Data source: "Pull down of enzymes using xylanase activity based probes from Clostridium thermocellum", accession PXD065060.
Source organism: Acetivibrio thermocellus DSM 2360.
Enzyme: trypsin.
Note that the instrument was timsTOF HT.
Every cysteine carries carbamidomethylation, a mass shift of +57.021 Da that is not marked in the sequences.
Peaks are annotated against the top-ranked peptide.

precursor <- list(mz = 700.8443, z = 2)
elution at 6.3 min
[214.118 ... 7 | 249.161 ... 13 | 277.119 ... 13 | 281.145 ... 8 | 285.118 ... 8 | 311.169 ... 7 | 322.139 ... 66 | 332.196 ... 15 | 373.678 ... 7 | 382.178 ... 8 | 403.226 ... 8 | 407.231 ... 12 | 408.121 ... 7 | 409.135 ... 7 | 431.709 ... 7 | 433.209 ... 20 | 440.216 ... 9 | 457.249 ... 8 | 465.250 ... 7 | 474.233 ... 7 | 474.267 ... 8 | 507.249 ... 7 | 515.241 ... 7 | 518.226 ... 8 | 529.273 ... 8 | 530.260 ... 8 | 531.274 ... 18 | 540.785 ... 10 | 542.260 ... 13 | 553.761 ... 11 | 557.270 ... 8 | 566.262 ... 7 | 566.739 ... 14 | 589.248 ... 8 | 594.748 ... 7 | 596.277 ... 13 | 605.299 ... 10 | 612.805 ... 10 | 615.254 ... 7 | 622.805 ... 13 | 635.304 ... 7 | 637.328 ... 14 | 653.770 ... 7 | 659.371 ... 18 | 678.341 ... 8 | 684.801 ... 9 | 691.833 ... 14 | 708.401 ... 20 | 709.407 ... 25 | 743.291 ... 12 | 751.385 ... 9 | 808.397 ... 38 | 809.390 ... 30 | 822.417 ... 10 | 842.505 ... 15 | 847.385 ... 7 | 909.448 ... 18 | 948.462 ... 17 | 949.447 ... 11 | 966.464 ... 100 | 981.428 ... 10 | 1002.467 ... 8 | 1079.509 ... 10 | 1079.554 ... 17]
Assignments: 322.139 b3+, 332.196 y3+, 403.226 y4+, 457.249 y5-NH3+, 474.233 b5-H2O+, 474.267 y5+, 531.274 y11-H2O++, 612.805 y12-H2O++, 637.328 y6+, 691.833 precursor-H2O++, 751.385 y7+, 808.397 y8+, 909.448 y9+, 948.462 y10-H2O+, 949.447 y10-NH3+, 966.464 y10+, 981.428 b10-NH3+, 1079.554 y11+
Candidate: SAYLGTGNYAAGQK (confidence 0.99)
Formula: C61H93N17O21 | Monoisotopic mass: 1399.6732 Da | Precursor mass error: +0.6 ppm | Share of listed intensity explained: 45% | Cleavages seen: 9 of 13 | Protein match: Periplasmic binding protein/LacI transcriptional regulator (Cthe_0393, A3DCF2) | Organism: Acetivibrio thermocellus